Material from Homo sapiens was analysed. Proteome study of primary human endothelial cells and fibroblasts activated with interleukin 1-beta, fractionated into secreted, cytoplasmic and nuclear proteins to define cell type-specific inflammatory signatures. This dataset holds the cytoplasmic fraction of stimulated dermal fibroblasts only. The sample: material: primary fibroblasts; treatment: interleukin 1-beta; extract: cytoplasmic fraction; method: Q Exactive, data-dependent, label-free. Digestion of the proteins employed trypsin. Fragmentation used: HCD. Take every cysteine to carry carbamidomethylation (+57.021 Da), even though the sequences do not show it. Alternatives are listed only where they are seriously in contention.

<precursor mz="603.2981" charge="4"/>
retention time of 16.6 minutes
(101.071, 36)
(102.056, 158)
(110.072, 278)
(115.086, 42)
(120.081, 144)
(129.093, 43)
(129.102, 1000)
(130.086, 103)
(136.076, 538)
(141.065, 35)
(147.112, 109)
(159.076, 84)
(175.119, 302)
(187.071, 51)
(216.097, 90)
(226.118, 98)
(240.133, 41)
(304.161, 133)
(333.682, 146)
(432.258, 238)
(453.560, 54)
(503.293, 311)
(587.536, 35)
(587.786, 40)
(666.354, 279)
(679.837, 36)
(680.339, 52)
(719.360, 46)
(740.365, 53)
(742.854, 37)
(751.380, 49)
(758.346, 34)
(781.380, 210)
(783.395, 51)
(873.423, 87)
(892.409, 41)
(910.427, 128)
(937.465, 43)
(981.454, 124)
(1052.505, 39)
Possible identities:
1. KSQEKPREIM(+15.99)DAAEDYAKER (90%)
Modifications: oxidation on M10
Chemical formula: C100H164N30O37S
Calculated mass: 2409.1594 Da
Cleavages seen: 9 of 19
From protein: Aspartate--tRNA ligase, cytoplasmic (DARS1, P14868)
Protein positions: 9-28
Measured neutral mass: 2409.163 Da
Order not fixed by the main ion series: K1-D11
Peaks accounted for:
(101.071, 36) <immonium Q>
(102.056, 158) <immonium E>
(110.072, 278) <?>
(115.086, 42) <?>
(120.081, 144) <?>
(129.093, 43) <?>
(129.102, 1000) <?>
(130.086, 103) <?>
(136.076, 538) <immonium Y>
(141.065, 35) <?>
(147.112, 109) <?>
(159.076, 84) <int DA-CO>
(175.119, 302) <y1>
(187.071, 51) <int DA>
(216.097, 90) <int SQ>
(226.118, 98) <?>
(240.133, 41) <?>
(304.161, 133) <y2>
(333.682, 146) <y5²⁺>
(432.258, 238) <y3>
(453.560, 54) <b11³⁺>
(503.293, 311) <y4>
(587.536, 35) <?>
(587.786, 40) <?>
(666.354, 279) <y5>
(679.837, 36) <b11²⁺>
(680.339, 52) <b11²⁺ 13C>
(719.360, 46) <?>
(740.365, 53) <?>
(742.854, 37) <?>
(751.380, 49) <?>
(758.346, 34) <int PREIM(+15.99)D>
(781.380, 210) <y6>
(783.395, 51) <?>
(873.423, 87) <?>
(892.409, 41) <y7-H2O>
(910.427, 128) <y7>
(937.465, 43) <?>
(981.454, 124) <y8>
(1052.505, 39) <y9>